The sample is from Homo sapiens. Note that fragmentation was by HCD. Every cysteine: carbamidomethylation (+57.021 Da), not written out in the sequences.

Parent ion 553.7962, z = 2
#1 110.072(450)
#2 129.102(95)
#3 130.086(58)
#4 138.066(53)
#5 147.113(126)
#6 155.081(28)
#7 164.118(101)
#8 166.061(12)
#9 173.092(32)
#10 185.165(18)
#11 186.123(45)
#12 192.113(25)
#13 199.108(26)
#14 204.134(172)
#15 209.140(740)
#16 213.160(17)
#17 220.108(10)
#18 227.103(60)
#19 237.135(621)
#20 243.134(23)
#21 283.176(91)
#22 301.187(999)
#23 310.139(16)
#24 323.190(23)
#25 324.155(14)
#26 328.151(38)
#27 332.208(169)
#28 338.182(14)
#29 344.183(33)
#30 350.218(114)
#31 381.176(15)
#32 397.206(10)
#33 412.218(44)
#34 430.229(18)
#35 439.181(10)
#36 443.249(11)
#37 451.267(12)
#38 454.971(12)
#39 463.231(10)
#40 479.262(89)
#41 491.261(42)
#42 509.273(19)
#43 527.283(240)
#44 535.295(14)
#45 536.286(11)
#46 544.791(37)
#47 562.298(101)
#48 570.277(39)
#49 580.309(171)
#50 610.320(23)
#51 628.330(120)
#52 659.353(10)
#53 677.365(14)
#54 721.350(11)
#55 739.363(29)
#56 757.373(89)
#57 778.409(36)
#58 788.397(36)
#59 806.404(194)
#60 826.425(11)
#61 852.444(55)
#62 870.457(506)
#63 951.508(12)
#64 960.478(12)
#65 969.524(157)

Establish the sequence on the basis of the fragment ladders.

Precursor record: m/z 553.7962 | charge 2+ | neutral mass 1105.578 Da.

y series from the C-terminal end, starting value H2O + H+ (19.018):
y1 147.113: +128.095 = K
y2 204.134: +57.021 = G
y3 301.187: +97.053 = P
y4 430.229: +129.042 = E
y5 527.283: +97.054 = P
y6 628.330: +101.047 = T
y7 757.373: +129.043 = E
y8 870.457: +113.084 = L/I
y9 969.524: +99.067 = V
The whole peptide (MH+) lies 137.06 above the last y ion, matching H

b fragments, read from the N-terminus, starting with one proton (1.007):
b2 237.135: +236.128 = a mass that would fit H + V
b3 350.218: +113.083 = L/I
b4 479.262: +129.044 = E
b5 580.309: +101.047 = T
b6 677.365: +97.056 = P
b7 806.404: +129.039 = E
b9 960.478: +154.074 = a mass that would fit G + P
Step from the final b ion to the whole peptide (MH+ - H2O): 128.10 = K

Peptide match HVIETPEPGK; calc. mass 1105.577 Da. Note that the steps do not separate L from I.

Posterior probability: 99%
Matched peaks:
301.19  y3
209.14  a2
237.14  b2
870.46  y8
110.07  Imm-H
527.28  y5
806.40  b7
204.13  y2
580.31  b5
332.21  b3-H2O
969.52  y9
147.11  y1
628.33  y6
350.22  b3
562.30  b5-H2O
129.10  y1-H2O
283.18  y3-H2O
479.26  b4
757.37  y7
227.10  internal-PE
130.09  y1-NH3
852.44  y8-H2O
186.12  y2-H2O
412.22  y4-H2O
328.15  internal-ETP
544.79  precursor-H2O++
778.41  a7
788.40  b7-H2O
344.18  internal-IET
739.36  y7-H2O
155.08  internal-PG
199.11  internal-TP
610.32  y6-H2O
243.13  internal-IE
509.27  y5-H2O
185.17  internal-VI-CO
430.23  y4
213.16  internal-VI
310.14  internal-ETP-H2O
381.18  internal-PEPG
677.37  b6
324.16  internal-PEP
960.48  b9
951.51  y9-H2O
451.27  a4
443.25  internal-VIET
659.35  b6-H2O